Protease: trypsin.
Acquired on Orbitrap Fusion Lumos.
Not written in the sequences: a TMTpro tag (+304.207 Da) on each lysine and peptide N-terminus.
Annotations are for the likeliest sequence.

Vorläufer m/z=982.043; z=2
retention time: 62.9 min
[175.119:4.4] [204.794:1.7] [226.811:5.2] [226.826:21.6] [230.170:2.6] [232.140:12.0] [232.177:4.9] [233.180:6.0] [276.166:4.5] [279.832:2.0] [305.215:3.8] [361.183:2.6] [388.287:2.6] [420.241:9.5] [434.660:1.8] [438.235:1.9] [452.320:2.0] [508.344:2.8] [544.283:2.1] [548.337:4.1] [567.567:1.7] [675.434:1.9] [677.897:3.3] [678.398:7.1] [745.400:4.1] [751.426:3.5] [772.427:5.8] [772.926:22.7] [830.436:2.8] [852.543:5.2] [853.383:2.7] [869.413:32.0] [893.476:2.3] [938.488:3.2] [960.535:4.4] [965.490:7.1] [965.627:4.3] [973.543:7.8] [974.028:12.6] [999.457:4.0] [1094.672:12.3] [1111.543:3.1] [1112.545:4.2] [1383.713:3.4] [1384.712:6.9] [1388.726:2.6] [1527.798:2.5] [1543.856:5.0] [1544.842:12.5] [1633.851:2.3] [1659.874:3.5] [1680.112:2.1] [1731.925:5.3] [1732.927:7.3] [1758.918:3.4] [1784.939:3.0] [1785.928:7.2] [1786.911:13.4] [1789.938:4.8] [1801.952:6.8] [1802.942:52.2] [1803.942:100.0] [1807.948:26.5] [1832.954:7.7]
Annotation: {"y1 +R": 175.12, "y2 +G": 232.14, "y3 +E": 361.18, "y7": 869.41, "y9 +LE": 1111.54, "y10 +K": 1543.86, "y10(2+)": 772.43, "b1 +D": 420.24, "b2 +K": 852.54, "b3 +L": 965.63, "b4 +E": 1094.67, "b6(2+) +PY": 677.90, "b7(2+) +F": 751.43, "int KLE": 675.43, "intact tag": 305.22, "y9 iso1": 1112.55}
Sequence: DKLEPYFTEGR 0.99
Modifications: only the fixed ones; Theoretical neutral mass: 1962.0708 Da; Explained intensity: 21%; Cleavages seen: 9 of 10; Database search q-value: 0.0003; Observed mass: 1962.071 Da